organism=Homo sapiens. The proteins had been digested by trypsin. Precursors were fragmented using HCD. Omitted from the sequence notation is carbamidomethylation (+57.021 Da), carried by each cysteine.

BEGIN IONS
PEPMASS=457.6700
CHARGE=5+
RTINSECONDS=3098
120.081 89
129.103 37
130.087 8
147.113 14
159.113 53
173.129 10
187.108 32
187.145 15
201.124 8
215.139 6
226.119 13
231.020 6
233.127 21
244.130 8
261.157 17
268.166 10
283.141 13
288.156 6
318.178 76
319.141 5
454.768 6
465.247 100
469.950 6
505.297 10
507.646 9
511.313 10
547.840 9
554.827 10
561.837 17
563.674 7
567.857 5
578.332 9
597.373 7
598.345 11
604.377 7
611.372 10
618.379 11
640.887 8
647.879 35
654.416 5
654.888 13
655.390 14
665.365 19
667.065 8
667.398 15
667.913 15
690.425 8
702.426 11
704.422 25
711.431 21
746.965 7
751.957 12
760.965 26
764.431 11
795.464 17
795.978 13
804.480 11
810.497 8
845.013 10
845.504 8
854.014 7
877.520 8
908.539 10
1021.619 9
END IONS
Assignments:
120.081,imm. F
129.103,y1-H2O+
130.087,y1-NH3+
147.113,y1+
159.113,a2+
173.129,int. VT-CO
187.108,b2+
187.145,int. TL-CO
201.124,int. VT
215.139,int. TL
233.127,y4++
244.130,y2-NH3+
261.157,y2+
268.166,b3-H2O+
288.156,int. SVT
318.178,y3+
319.141,int. FGN
465.247,y4+
469.950,b14+++
507.646,b15+++
578.332,y5+
647.879,b13++
665.365,y6+
667.065,y19+++
667.398,y19+++ M+1
704.422,b14++
751.957,b15-H2O++
760.965,b15++
764.431,y7+
810.497,b16++
845.013,b17-H2O++
845.504,b17-NH3++
854.014,b17++
877.520,y8+
Assignment: VSVTLSGKKVTGHILVSLFGNK
Assignment confidence: 0.90
Chemical formula: C104H178N28O29; Error: -7.8 ppm; Backbone bonds with an ion: 11 of 21; Observed mass: 2283.314 Da